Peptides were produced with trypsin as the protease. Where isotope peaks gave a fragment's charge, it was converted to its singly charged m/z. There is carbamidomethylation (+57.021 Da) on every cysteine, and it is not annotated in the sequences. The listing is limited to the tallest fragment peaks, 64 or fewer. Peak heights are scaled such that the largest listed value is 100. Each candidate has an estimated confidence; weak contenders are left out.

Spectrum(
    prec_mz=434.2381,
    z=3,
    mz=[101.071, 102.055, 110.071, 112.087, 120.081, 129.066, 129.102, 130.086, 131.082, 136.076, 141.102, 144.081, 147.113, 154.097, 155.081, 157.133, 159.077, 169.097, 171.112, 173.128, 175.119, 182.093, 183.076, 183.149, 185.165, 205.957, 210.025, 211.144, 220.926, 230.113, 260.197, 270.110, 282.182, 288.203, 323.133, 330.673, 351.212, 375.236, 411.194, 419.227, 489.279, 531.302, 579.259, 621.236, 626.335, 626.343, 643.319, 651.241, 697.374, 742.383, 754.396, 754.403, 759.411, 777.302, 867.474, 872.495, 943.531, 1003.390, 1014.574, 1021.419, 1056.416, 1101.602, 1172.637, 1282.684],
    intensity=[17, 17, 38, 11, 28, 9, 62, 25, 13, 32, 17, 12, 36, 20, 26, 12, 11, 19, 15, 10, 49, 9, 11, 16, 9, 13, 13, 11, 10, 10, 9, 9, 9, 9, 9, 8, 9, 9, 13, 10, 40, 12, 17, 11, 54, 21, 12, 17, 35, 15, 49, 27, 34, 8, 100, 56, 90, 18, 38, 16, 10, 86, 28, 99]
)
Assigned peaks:
101.07,a1
102.06,imm. E
112.09,imm. R-NH3
175.12,y1
182.09,b2-H2O
183.08,b2-NH3
230.11,internal ASA
270.11,b3-NH3
330.67,y5++
411.19,b5-H2O
531.30,y4
643.32,y5-NH3
742.38,y6-NH3
759.41,y6
872.50,y7
943.53,y8
1014.57,y9
1101.60,y10
1172.64,y11
Shortlist:
* QASAAIVEEARR, 99%
Mods: none
Elemental formula: C53H93N19O19
Error: +2.3 ppm
Share of listed intensity explained: 33%
Backbone bonds with an ion: 9 of 11
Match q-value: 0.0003
Neutral mass: 1299.692 Da